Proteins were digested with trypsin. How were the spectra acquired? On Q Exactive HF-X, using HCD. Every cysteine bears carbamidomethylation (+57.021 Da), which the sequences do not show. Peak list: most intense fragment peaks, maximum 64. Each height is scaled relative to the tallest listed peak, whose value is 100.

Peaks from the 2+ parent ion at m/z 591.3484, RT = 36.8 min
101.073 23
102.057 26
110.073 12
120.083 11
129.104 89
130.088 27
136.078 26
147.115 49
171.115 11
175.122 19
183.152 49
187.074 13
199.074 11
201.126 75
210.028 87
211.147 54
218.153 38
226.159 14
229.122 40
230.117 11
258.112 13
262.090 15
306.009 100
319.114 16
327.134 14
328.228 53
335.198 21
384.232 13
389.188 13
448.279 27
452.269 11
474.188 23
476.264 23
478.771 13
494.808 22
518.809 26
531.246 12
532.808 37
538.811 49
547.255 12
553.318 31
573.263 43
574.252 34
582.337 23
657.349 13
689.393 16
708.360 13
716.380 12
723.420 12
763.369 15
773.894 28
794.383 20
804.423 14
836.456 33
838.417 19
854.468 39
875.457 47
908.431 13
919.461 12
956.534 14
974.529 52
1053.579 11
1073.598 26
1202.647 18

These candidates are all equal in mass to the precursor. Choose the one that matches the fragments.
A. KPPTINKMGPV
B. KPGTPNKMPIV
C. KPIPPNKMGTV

Choice B, KPGTPNKMPIV. Ion matches (b and y): 5 for A, 9 for B and 5 for C.

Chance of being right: 0.99
Peak annotations: [(328.23, "y3"), (854.47, "b8"), (532.81, "b10 2+"), (836.46, "b8-H2O"), (582.34, "prec-H2O 2+"), (476.26, "b9 2+"), (226.16, "b2"), (956.53, "y9"), (384.23, "b4"), (478.77, "y9 2+"), (723.42, "b7"), (1053.58, "y10")]
Another precursor seems to contribute: VEDTQEVVADKVDEAK, 3+, precursor 592.30. Ions: y1 147.12, y2 218.15, b2 229.12, b5 573.26, y6 689.39, y7 804.42, y8 875.46, y9 974.53, y10 1073.60, y11 1202.65